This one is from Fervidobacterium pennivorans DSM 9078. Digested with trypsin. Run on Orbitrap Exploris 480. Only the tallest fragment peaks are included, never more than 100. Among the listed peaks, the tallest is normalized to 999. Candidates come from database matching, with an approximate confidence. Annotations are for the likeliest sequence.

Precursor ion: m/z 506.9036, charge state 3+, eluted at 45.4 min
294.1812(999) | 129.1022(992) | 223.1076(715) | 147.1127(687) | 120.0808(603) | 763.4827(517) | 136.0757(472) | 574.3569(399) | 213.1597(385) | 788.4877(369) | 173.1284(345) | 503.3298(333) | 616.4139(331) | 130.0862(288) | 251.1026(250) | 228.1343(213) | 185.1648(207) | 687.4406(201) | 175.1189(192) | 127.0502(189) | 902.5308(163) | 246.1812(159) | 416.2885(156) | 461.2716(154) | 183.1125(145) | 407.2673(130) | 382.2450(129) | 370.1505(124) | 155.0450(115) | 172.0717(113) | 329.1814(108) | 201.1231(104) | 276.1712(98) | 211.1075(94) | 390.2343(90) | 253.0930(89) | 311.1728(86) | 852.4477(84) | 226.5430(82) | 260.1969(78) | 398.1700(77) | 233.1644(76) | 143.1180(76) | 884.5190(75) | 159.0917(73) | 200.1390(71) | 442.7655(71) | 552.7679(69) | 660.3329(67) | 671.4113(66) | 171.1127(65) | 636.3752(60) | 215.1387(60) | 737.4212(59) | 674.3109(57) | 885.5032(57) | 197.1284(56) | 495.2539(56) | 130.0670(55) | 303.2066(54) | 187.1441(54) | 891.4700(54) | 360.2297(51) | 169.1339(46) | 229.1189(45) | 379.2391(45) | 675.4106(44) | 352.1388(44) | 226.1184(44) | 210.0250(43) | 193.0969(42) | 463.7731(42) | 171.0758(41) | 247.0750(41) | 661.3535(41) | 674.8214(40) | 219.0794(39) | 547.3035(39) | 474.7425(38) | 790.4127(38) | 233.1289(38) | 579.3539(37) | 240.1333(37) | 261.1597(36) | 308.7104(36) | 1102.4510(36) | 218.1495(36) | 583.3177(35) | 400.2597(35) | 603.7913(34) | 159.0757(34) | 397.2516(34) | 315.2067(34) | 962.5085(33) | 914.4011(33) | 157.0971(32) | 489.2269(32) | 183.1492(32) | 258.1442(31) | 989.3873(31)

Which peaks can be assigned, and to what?
147.1127: y1+ +K, 246.1812: y2+ +V, 416.2885: y4+ +GL, 579.3539: y5+ +Y, 636.3752: y6+ +G, 737.4212: y7+ +T, 852.4477: y8+ +D, 495.2539: y9++ +H, 552.7679: y10++ +D, 674.3109: y12++ +GW, 172.0717: b2+ +GN, 129.1022: y1-H2O+, 130.0862: y1-NH3+, 155.0450: b2-NH3+, 136.0757: imm. Y, 159.0917: imm. W

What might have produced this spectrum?
  GNGWDHDTGYGLVK | almost certain, 99%